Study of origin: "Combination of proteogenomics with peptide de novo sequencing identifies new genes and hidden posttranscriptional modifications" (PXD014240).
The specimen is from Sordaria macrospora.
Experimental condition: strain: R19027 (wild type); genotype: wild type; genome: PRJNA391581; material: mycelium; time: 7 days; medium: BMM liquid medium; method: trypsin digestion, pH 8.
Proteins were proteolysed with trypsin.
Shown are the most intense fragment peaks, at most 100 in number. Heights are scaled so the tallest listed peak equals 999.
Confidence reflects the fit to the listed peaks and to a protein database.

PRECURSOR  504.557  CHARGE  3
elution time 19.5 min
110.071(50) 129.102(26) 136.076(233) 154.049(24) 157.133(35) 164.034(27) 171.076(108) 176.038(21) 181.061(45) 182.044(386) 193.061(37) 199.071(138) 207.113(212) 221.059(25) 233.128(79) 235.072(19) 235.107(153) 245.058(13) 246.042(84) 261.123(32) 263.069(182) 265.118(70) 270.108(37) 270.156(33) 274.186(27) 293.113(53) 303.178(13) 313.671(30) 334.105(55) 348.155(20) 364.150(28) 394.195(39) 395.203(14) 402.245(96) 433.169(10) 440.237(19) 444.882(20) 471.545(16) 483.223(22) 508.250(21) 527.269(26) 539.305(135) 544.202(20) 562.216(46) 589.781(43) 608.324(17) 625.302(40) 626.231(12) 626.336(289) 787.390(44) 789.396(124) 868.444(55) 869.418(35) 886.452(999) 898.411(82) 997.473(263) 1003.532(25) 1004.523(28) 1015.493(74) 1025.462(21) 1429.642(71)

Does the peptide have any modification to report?
Yes, this peptide has oxidation on M2.

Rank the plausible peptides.
DM[Oxidation]AYEPYSHQRV, probability 0.99

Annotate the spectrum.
{"immonium H": 110.07, "immonium Y": 136.08, "b2-CH4SO+": 199.07, "int. AY-CO": 207.11, "int. PY-CO": 233.13, "a2+": 235.07, "int. AY": 235.11, "b2-H2O+": 245.06, "int. PY": 261.12, "b2+": 263.07, "int. YE-CO": 265.12, "b3-CH4SO+": 270.11, "y4++": 270.16, "y2+": 274.19, "int. YE": 293.11, "y5++": 313.67, "b3+": 334.11, "int. PYS": 348.16, "int. AYE": 364.15, "y6++": 395.20, "y3+": 402.25, "b4-CH4SO+": 433.17, "prec-CH4SO+++": 483.22, "y8++": 508.25, "y4+": 539.31, "b5-CH4SO+": 562.22, "y9++": 589.78, "y5-H2O+": 608.32, "y10++": 625.30, "y5+": 626.34, "y6+": 789.40, "y7-H2O+": 868.44, "y7-NH3+": 869.42, "y7+": 886.45, "y8+": 1015.49}

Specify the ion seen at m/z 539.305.
The ion at m/z 539.305 is y4+, corresponding to the last 4 residues (HQRV), charge 1+.

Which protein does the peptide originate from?
SUR7 protein (SMACR_08066, A0A8S8ZTM8), residues 316 to 327.

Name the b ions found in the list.
b2 and b3.